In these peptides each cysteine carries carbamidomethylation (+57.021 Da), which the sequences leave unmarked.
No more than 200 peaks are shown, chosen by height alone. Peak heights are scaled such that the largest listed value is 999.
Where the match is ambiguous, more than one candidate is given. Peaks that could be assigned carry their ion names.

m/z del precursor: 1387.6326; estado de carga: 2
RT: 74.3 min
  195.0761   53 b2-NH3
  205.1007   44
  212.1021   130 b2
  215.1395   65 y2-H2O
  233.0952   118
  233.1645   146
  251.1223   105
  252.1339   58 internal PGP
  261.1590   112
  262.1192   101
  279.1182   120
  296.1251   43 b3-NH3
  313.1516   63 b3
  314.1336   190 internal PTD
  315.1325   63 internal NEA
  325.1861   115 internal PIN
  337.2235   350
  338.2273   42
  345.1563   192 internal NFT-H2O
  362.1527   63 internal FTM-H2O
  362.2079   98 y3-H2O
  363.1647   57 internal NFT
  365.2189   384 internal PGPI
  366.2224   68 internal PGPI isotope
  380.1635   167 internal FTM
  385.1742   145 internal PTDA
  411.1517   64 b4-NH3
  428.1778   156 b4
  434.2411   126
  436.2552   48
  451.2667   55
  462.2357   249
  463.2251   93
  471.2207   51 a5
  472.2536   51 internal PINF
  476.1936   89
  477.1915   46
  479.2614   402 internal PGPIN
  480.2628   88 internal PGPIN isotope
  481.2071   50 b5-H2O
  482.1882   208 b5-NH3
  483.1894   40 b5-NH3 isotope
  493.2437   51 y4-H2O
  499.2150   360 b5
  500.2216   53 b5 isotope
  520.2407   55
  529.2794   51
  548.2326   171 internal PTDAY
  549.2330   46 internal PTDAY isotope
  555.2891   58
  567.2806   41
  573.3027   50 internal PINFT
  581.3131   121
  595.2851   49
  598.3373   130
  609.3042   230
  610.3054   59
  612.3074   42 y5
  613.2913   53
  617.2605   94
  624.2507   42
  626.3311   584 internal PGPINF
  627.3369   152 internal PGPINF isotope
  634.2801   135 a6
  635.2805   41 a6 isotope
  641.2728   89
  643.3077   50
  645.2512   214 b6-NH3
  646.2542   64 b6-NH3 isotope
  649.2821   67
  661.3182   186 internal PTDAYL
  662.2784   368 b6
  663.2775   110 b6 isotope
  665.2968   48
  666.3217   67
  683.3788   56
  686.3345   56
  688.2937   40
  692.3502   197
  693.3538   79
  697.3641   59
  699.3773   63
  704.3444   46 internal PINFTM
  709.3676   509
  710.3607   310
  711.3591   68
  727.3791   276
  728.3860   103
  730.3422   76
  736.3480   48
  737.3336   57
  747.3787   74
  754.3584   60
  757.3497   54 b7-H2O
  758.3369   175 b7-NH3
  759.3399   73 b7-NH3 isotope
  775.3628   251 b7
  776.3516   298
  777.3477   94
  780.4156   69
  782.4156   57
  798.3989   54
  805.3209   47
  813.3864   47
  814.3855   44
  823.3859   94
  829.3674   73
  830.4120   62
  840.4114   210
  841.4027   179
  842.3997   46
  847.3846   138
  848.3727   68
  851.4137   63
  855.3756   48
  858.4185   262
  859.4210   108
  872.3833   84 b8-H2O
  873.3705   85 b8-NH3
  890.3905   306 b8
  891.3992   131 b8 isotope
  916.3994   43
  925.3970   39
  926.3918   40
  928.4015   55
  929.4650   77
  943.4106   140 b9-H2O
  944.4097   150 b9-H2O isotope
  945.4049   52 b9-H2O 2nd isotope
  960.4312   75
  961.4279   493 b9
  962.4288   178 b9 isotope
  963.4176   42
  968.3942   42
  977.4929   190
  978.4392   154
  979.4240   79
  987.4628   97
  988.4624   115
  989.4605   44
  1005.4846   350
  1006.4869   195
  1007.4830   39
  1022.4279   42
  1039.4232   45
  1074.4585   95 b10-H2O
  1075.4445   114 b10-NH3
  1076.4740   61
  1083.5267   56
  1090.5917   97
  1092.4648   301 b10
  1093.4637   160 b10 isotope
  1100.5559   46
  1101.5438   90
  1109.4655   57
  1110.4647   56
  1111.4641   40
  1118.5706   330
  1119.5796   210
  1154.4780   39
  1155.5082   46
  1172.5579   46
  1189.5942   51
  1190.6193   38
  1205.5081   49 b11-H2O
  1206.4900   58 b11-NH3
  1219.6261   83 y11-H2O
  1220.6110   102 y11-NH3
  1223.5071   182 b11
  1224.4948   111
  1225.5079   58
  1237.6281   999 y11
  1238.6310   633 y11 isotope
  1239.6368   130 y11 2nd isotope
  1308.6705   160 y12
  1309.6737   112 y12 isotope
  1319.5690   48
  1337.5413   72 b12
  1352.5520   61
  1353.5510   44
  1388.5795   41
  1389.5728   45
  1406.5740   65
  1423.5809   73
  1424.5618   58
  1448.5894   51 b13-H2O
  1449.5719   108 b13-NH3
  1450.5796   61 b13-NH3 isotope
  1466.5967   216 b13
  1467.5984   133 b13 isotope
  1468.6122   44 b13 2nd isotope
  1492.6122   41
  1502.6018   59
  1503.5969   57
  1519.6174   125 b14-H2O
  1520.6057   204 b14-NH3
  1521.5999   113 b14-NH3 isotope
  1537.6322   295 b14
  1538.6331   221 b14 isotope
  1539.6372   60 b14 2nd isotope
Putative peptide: NPTDAYLDAMMNEAPGPINFTMFLT 0.99
Modifications: none
Formula: C123H184N28O39S3
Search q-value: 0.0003
From protein: Myosin regulatory light chain 12B (MYL12B, O14950)
Observed mass: 2773.251 Da
Order not shown by the fragments: N1-P2, P15-F20, T21-T25

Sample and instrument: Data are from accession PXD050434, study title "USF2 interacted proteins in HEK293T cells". Taxonomy: Homo sapiens. Sample details: strain: HEK293T; material: cells; genotype: overexpression of GFP-USF2; treatment: GFP-Trap pull-down (bait GFP-USF2); extract: GFP-Trap eluate. Proteins were digested with trypsin. The fragmentation method was HCD, and the measurements were made on Orbitrap Exploris 240.